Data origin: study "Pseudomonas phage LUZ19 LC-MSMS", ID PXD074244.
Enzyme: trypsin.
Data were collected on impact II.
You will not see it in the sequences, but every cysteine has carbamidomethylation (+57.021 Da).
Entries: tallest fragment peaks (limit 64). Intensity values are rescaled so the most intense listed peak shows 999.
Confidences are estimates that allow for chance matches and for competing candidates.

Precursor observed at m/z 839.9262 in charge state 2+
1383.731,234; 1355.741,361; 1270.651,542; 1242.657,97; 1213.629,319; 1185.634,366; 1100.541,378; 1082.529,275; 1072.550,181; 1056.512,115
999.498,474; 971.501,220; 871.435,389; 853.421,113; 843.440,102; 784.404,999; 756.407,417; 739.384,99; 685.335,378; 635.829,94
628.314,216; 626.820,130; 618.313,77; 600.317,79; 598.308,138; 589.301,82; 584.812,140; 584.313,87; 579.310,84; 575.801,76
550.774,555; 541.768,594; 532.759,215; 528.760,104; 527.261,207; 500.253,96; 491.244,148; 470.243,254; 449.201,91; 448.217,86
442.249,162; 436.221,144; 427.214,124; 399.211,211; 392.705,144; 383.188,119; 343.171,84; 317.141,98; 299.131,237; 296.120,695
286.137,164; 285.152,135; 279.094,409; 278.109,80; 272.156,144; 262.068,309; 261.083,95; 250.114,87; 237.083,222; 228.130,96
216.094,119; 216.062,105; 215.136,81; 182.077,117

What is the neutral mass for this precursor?
Computed: 1677.838 Da. Method: (m/z − 1.00728) × 2.

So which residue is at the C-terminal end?
It is tyrosine (Y).

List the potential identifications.
RNQAGTGVSQTLGINY, probability 99%

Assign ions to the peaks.
b8 784.404; y2 296.120; b11-H2O²⁺ 541.768; b11²⁺ 550.774; b13 1270.651; b10 999.498; a8 756.407; y2-NH3 279.094; b9 871.435; b11 1100.541; b7 685.335; a12 1185.634; a14 1355.741; b12 1213.629; b11-H2O 1082.529; b4 470.243; b14 1383.731; a10 971.501; b6 628.314; b3 399.211; b5 527.261; a11 1072.550; a4 442.249; b10-H2O²⁺ 491.244; b9²⁺ 436.221; b8²⁺ 392.705; b12-H2O²⁺ 598.308; b13-H2O²⁺ 626.820; b9-H2O²⁺ 427.214; b9-H2O 853.421; a9 843.440; a13 1242.657; b10²⁺ 500.253; b13²⁺ 635.829; y4-NH3 449.201; y4-H2O 448.217; y5 579.310; a6 600.317